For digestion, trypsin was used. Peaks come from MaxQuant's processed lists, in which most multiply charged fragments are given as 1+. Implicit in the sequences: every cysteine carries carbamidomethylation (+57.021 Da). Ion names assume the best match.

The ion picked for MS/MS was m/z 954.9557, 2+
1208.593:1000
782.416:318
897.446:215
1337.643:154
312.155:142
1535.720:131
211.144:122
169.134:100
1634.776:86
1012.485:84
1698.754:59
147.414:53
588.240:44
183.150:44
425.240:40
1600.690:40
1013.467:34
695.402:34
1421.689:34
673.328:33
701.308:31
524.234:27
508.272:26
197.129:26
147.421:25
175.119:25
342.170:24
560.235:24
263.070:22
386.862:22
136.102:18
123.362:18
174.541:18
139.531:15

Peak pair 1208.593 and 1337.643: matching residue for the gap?
Gap 129.050: glutamate (E), residue mass 129.043.

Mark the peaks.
{"169.13": "PV-CO internal", "175.12": "y1", "183.15": "a2", "197.13": "PV internal", "211.14": "b2", "263.07": "DM(ox) internal", "312.16": "PVD internal", "425.24": "b4", "673.33": "a6", "701.31": "b6", "782.42": "y6", "897.45": "b8", "1012.49": "b9", "1208.59": "y10", "1337.64": "y11", "1634.78": "y14-CH4SO", "1698.75": "y14"}

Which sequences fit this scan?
{"LPVDM(ox)EPVDDSPIYFR": 0.99}

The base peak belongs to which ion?
At m/z 1208.593: y10, corresponding to the last 10 residues (PVDDSPIYFR), charge 1+.

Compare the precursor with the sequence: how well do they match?
The error is -0.4 ppm, given a calculated m/z of 954.9560.

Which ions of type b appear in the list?
b2, b4, b6, b8 and b9.

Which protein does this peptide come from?
Autophagy-related protein 2 (LOC113504933, A0A7E5WSH0, Trichoplusia ni), residues 1889 to 1904; number of other genes with the same peptide: 1.